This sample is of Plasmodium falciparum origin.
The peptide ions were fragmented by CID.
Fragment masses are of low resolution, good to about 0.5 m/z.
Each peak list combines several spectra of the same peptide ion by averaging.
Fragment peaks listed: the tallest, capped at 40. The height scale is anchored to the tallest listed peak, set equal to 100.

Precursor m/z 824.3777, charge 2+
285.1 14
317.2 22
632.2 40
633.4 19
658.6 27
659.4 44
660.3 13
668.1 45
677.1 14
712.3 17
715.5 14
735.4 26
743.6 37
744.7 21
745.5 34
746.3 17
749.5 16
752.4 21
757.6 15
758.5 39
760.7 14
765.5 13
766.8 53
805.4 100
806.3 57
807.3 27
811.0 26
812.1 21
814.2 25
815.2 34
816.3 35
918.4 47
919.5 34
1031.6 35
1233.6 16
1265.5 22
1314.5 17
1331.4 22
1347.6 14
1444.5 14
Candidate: TNS[Phospho]SM[Oxidation]IIM[Oxidation]QNVIGK, possible, 50%; T[Phospho]NSSM[Oxidation]IIM[Oxidation]QNVIGK, possible, 45%
Labelled peaks (top candidate):
285.1 → b3-H3PO4
317.2 → y3
632.2 → b6-H3PO4
633.4 → b6-H3PO4 M+1
658.6 → y6
668.1 → y12-H3PO4++
712.3 → b6-H2O
745.5 → b7-H3PO4
746.3 → b7-H3PO4 M+1
805.4 → y7
806.3 → y7 M+1
815.2 → p-H2O++
816.3 → p-NH3++
918.4 → y8
919.5 → y8 M+1
1031.6 → y9
1233.6 → b11-H3PO4
1265.5 → y11
1314.5 → b11-NH3
1331.4 → b11
1444.5 → b12